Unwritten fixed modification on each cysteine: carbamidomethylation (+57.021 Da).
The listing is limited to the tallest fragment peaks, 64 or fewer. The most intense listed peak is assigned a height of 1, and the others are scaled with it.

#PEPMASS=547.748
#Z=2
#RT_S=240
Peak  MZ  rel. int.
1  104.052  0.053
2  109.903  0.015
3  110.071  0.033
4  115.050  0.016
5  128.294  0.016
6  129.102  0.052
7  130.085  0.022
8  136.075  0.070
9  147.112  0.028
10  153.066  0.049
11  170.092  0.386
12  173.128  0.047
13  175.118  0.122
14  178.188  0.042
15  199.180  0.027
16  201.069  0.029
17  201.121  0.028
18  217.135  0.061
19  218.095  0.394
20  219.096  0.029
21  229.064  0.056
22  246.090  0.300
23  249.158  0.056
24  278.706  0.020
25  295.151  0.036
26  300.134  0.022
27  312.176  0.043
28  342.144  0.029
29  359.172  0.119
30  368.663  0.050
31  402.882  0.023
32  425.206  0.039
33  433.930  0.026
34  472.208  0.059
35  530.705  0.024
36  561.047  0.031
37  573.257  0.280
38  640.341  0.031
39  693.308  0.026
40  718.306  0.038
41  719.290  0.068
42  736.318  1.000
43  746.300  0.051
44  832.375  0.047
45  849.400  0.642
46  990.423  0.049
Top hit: NMIYTCHR
Confidence in the match: firm
Competing matches: n/a
Calculated monoisotopic mass: 1093.4797 Da; Bonds covered: 6 of 7; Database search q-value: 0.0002
What each peak is: 175.118: y1; 312.176: y2; 472.208: y3; 573.257: y4; 736.318: y5; 368.663: y5^2+; 849.400: y6; 425.206: y6^2+; 246.090: b2; 359.172: b3; 295.151: y2-NH3; 718.306: y5-H2O; 719.290: y5-NH3; 832.375: y6-NH3; 229.064: b2-NH3; 342.144: b3-NH3; 218.095: a2; 104.052: M immonium; 110.071: H immonium; 136.075: Y immonium

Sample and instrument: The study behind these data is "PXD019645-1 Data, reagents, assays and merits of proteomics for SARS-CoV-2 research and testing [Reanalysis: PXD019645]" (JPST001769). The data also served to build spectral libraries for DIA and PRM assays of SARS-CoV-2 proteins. Enzymatic digestion was performed using trypsin. Note that the instrument was Orbitrap Fusion Lumos.